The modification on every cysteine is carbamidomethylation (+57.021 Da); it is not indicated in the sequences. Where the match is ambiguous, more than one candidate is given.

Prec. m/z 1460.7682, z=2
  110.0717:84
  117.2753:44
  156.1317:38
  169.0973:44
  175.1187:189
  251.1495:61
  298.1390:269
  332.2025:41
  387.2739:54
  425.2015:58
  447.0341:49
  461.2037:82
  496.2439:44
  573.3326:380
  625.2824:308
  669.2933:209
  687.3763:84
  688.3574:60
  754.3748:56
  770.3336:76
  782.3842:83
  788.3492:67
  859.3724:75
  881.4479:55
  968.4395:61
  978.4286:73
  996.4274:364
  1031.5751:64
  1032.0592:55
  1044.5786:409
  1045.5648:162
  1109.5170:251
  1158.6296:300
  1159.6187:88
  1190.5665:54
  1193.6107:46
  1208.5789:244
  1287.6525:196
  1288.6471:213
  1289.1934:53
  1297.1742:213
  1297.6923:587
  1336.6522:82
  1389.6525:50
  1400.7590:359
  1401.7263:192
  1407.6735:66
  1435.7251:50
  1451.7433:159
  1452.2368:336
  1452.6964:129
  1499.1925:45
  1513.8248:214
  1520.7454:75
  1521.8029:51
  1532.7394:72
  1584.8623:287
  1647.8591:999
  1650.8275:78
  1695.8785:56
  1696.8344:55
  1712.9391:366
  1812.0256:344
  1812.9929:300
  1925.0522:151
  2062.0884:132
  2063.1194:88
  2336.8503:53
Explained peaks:
| m/z | ion |
|---|---|
| 175.1187 | y(1) |
| 387.2739 | y(3) |
| 573.3326 | y(5) |
| 687.3763 | y(6) |
| 1044.5786 | y(9) |
| 1158.6296 | y(10) |
| 1287.6525 | y(11) |
| 1400.7590 | y(12) |
| 1513.8248 | y(13) |
| 1584.8623 | y(14) |
| 1712.9391 | y(15) |
| 1812.0256 | y(16) |
| 1925.0522 | y(17) |
| 1031.5751 | y(18)^2 |
| 1297.1742 | y(23)^2 |
| 425.2015 | b(4) |
| 496.2439 | b(5) |
| 625.2824 | b(6) |
| 788.3492 | b(7) |
| 859.3724 | b(8) |
| 996.4274 | b(9) |
| 1109.5170 | b(10) |
| 1208.5789 | b(11) |
| 1336.6522 | b(12) |
| 1407.6735 | b(13) |
| 1520.7454 | b(14) |
| 1695.8785 | y(15)-17 |
| 770.3336 | b(7)-18 |
| 978.4286 | b(9)-18 |
| 1190.5665 | b(11)-18 |
| 1389.6525 | b(13)-18 |
| 968.4395 | a(9) |
| 1451.7433 | prec-18^2 |
| 1452.2368 | prec-17^2 |
| 169.0973 | int PA |
| 251.1495 | int HL |
| 298.1390 | int PAE |
| 461.2037 | int PAEY |
| 669.2933 | int PAEYAH |
| 110.0717 | imm(H) |
| 1288.6471 | y(11) iso1 |
Possible peptides:
1) [+42.0106]-LGDPAEYAHLVQAIIENPFLNGEVIR (75%)
2) other (25%)
Measured neutral mass: 2919.522 Da

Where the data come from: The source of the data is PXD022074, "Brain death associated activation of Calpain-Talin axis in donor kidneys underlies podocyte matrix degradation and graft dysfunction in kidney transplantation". The sample derives from Homo sapiens. Sample details: run type: fraction series; material: kidney cortex biopsy, pooled; fraction: gel slice 19. The enzyme used for digestion was trypsin. The measurements were made on Q Exactive HF.